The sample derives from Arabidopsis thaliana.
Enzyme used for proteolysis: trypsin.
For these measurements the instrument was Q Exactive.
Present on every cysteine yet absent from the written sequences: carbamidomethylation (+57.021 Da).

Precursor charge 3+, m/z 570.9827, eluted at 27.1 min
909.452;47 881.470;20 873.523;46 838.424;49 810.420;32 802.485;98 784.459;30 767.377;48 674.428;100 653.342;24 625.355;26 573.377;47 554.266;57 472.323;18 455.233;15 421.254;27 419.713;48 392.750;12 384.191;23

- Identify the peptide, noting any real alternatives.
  {"GRPENVNAAQTTLLAR": "99%"}

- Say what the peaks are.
  b7^2 = 384.191; b8^2 = 419.713; b9^2 = 455.233; y4 = 472.323; b5 = 554.266; y5 = 573.377; b6 = 653.342; y6 = 674.428; b7 = 767.377; y7-H2O = 784.459; y7 = 802.485; b8 = 838.424; y8 = 873.523; a9 = 881.470; b9 = 909.452

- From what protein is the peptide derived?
  Fructose-bisphosphate aldolase 2, chloroplastic (FBA2, Q944G9), residues 351 to 366.

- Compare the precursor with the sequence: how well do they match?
  +5.2 ppm, based on a calculated m/z of 570.9797.